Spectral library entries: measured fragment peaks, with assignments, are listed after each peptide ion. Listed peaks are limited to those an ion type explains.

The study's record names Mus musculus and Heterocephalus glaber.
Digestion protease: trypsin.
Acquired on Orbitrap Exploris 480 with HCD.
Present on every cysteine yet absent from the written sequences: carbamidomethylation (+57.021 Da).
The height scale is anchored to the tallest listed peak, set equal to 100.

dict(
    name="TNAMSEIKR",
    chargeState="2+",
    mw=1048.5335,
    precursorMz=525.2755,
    peak_list={175.119: (74, "y1"), 216.099: (64, "b2"), 287.136: (32, "b3"), 416.302: (16, "y3"), 474.745: (14, "y8^2"), 516.771: (16, "prec-NH3^2"), 545.339: (19, "y4"), 632.373: (100, "y5"), 763.413: (55, "y6"), 834.448: (89, "y7")}
)
Match probability: 0.99